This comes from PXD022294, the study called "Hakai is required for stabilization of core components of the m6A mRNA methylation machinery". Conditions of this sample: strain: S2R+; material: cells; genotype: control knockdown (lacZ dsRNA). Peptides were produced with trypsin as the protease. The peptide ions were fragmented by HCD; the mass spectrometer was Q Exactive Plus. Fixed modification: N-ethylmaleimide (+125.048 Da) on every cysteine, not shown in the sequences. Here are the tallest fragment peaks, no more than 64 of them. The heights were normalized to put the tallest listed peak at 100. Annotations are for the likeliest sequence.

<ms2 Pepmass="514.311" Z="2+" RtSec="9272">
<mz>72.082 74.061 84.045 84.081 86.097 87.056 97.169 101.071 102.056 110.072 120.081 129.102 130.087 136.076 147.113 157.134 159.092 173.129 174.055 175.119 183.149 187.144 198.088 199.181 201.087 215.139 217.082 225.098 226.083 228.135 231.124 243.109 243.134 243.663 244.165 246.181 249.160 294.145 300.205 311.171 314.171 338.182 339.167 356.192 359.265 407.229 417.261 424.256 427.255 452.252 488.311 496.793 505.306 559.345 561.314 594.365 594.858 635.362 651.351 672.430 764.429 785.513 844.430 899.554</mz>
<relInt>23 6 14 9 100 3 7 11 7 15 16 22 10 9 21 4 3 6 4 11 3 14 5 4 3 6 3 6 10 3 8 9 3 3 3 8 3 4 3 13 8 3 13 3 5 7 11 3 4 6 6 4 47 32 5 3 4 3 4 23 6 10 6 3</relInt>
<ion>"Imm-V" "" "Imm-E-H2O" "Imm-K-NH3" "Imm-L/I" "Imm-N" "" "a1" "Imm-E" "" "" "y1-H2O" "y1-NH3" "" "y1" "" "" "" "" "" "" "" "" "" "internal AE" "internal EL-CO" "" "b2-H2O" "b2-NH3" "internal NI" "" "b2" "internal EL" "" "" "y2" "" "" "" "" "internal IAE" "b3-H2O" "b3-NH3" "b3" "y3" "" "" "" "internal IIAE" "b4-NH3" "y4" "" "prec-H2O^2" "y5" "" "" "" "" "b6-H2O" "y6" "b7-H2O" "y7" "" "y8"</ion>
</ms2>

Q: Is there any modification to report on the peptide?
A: No modifications to list.

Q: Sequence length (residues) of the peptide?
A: A total of 9 residues.

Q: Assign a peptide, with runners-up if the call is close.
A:
- QNIIAELVK [0.99]

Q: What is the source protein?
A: Kinesin-like protein costa (cos, O16844), residues 689 to 697.